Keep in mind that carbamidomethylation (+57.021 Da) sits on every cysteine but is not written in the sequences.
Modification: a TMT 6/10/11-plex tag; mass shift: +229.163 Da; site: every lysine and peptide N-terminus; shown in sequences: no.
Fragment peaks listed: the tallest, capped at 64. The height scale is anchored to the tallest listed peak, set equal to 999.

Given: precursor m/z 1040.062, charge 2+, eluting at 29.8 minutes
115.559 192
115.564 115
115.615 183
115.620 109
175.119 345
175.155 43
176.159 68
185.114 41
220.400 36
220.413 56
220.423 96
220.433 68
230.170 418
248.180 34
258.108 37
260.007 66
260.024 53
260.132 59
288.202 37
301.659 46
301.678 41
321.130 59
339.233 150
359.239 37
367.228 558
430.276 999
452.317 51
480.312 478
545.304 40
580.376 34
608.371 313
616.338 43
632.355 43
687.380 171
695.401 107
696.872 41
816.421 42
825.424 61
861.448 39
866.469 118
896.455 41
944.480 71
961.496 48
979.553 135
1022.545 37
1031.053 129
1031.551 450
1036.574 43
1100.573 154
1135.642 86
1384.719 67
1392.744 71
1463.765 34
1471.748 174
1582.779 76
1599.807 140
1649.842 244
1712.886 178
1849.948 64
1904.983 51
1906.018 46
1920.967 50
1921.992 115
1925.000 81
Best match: HLQSGNLGVQEAADAALR
P(correct): 99%
PTMs: only the fixed ones; Molecular formula: C85[13C]4H148N27[15N]O29; Intensity explained: 77%; Cleavages seen: 16 of 17; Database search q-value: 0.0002; Taxon: Oceanidesulfovibrio marinus; Observed mass: 2078.109 Da
Peak assignments: 430.276 y_4, 367.228 b_1, 480.312 b_2, 1031.551 p-NH3^2, 230.170 intact tag, 175.119 y_1, 608.371 b_3, 1649.842 b_14, 1712.886 y_17, 1471.748 y_15, 687.380 y_7, 1100.573 y_11, 339.233 a_1, 1599.807 y_16, 979.553 b_7, 1031.053 p-H2O^2, 866.469 b_6, 695.401 b_4, 1135.642 b_9, 1582.779 y_16-NH3, 944.480 y_9, 1392.744 b_11, 1384.719 y_14, 825.424 b_14^2, 1904.983 b_17, 452.317 a_2, 632.355 b_10^2, 616.338 y_6, 1036.574 b_8, 816.421 y_8, 696.872 b_11^2, 896.455 b_16^2, 545.304 y_5, 288.202 y_2, 258.108 internal QE, 359.239 y_3, 1463.765 b_12, 580.376 a_3

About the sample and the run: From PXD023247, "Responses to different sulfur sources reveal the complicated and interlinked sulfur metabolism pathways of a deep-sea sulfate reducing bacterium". Sampled organism(s): Oceanidesulfovibrio marinus. The sample: run type: fraction series; strain: CS1; material: cells. Proteins were subjected to digestion with trypsin. Instrument and fragmentation method: Q Exactive Plus, HCD.